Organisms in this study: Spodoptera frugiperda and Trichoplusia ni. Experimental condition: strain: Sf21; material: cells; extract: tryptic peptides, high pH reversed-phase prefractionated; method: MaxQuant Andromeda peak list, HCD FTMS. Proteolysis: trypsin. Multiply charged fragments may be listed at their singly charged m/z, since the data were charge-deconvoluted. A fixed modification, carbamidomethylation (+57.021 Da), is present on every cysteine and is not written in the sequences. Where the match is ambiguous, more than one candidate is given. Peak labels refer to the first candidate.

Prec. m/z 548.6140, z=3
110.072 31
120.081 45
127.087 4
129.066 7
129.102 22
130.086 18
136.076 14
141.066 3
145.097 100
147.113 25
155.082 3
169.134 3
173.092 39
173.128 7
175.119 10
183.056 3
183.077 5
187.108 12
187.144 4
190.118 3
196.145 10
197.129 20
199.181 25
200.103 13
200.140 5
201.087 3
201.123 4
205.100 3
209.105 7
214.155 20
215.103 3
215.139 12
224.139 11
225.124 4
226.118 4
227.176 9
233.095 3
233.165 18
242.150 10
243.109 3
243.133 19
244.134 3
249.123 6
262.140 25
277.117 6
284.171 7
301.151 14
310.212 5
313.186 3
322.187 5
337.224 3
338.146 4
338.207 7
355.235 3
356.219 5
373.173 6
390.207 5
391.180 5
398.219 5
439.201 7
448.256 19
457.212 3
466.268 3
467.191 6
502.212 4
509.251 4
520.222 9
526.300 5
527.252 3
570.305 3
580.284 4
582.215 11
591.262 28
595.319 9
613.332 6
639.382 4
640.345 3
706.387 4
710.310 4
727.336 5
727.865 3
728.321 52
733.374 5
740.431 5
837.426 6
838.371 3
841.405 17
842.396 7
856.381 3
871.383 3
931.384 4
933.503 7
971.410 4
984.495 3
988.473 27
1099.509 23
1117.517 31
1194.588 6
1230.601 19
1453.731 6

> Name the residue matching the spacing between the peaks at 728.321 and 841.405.
Difference 113.084, in line with leucine or isoleucine (L/I) (residue mass 113.084).

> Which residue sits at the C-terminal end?
Lysine, i.e. K.

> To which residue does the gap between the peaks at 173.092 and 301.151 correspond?
Gap 128.059: glutamine (Q), residue mass 128.059.

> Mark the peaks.
110.07 immonium H, 120.08 immonium F, 129.10 y1-H2O, 130.09 y1-NH3, 145.10 a2, 147.11 y1, 155.08 b2-H2O, 173.09 b2, 183.08 internal AE-H2O, 199.18 internal LI-CO, 200.10 internal AQ, 201.09 internal AE, 209.11 internal HA, 214.16 internal QL-CO, 215.14 internal IE-CO, 225.12 internal IE-H2O, 227.18 internal LI, 242.15 internal QL, 243.13 internal IE, 249.12 internal EF-CO, 262.14 y2, 277.12 internal EF, 301.15 b3, 313.19 internal AQL, 322.19 internal LHA, 338.15 internal HAE, 338.21 internal LIE-H2O, 355.24 internal QLI, 356.22 internal LIE, 373.17 y3-H2O, 391.18 y3, 398.22 internal FLH, 467.19 internal HAEE, 502.21 y4-H2O, 520.22 y4, 591.26 y5, 710.31 y6-H2O, 727.87 y12-NH3(2+), 728.32 y6, 841.41 y7, 988.47 y8, 1099.51 y9-H2O, 1117.52 y9, 1230.60 y10, 1453.73 y12-H2O

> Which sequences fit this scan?
TAQLIEFLHAEEDK (99%)

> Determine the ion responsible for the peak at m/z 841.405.
That peak, m/z 841.405, is y7: the last 7 residues (LHAEEDK), charge 1+.

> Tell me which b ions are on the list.
b2 and b3.

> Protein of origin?
tRNA (cytosine(34)-C(5))-methyltransferase (LOC118277603, A0A9R0DS07, Spodoptera frugiperda), residues 216 to 229 (other genes whose proteins hold it: 1).